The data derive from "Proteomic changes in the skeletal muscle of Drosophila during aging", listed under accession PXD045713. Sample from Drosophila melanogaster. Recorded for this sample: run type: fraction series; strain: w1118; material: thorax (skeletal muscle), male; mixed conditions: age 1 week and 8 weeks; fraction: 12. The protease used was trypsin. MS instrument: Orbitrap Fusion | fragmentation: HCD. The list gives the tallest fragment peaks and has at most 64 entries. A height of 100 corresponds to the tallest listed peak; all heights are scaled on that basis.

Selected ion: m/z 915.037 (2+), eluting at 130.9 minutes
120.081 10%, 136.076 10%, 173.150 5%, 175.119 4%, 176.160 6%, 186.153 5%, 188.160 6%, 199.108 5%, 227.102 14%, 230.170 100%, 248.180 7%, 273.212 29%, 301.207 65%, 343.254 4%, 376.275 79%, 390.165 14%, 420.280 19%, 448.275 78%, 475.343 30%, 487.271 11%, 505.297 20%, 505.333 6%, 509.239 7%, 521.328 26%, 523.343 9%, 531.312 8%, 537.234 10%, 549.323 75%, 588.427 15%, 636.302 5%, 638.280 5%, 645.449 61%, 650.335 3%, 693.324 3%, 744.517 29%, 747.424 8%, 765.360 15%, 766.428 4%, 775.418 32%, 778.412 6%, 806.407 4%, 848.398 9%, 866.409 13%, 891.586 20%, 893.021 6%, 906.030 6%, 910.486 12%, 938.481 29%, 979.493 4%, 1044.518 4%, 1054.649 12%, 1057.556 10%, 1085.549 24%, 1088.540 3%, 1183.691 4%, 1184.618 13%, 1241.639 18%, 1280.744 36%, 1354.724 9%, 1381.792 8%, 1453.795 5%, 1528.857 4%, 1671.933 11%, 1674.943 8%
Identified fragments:
y1 376.28
y2 475.34
y3 588.43
y4 645.45
y5 744.52
y6 891.59
y7 1054.65
y8 1183.69
y9 1280.74
y10 1381.79
y11 1528.86
b1 301.21
b2 448.28
b3 549.32
b5 775.42
b6 938.48
b7 1085.55
b8 1184.62
b9 1241.64
b10 1354.72
b11 1453.80
b3-H2O 531.31
a1 273.21
a2 420.28
a3 521.33
a5 747.42
a6 910.49
a7 1057.56
precursor-H2O++ 906.03
internal-TP 199.11
internal-PE 227.10
internal-PEY 390.17
internal-PEYF 537.23
internal-PEYFV 636.30
internal-PEYFVG 693.32
imm F 120.08
imm Y 136.08
cleaved tag 230.17
Putative IDs:
* [+229.1629]-AFTPEYFVGLVK[+229.1629]: 0.99
Modified residues: a TMT 6/10/11-plex tag on the N-terminus and a TMT 6/10/11-plex tag on K12
Molecular formula: C84[13C]8H139N15[15N]2O21
Bonds covered: 11 of 11
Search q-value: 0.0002
Neutral mass: 1828.059 Da
Order taken from the database: none